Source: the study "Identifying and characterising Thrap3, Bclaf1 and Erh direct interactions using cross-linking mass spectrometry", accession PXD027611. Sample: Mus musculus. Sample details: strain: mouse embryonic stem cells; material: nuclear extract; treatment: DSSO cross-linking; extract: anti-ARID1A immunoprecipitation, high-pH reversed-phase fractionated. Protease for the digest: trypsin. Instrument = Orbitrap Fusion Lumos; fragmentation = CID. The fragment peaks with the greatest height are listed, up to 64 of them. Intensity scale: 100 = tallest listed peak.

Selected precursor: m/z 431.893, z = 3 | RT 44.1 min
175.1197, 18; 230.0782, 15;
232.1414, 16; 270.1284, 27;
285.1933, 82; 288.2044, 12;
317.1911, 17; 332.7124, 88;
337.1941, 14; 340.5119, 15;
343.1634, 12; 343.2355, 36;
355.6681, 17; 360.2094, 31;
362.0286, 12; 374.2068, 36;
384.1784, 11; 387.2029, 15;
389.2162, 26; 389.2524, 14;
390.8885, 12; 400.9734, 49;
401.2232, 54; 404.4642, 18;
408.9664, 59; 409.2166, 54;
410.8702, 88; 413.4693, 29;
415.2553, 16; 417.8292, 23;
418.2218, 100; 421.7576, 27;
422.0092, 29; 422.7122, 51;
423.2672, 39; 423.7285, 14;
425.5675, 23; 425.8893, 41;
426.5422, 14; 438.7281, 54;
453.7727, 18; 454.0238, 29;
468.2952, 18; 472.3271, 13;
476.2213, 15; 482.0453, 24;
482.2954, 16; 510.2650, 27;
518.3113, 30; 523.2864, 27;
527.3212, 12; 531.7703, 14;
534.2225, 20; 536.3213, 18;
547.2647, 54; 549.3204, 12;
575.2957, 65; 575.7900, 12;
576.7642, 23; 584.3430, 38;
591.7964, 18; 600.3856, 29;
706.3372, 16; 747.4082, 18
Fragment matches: y1 at 175.1197 | y2 at 232.1414 | y3 at 418.2218 | y4 at 547.2647 | y5 2+ at 355.6681 | y6 2+ at 384.1784 | y8 2+ at 476.2213 | b3 at 343.2355 | b5 at 527.3212 | b6 at 584.3430 | b7 at 747.4082 | b7 2+ at 374.2068 | b8 2+ at 438.7281 | b9 2+ at 531.7703 | precursor-H2O 3+ at 425.8893 | int(TPSG) at 343.1634 | int(PSGYE) at 534.2225
ID: KLTPSGYEWGR
Confidence: 0.99
Could also be: none
Backbone bonds with an ion: 7 of 10
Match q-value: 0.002
Protein match: Pre-mRNA-processing-splicing factor 8 (Prpf8, Q99PV0)
Residues whose order the peaks leave open: K1-T3, P4-S5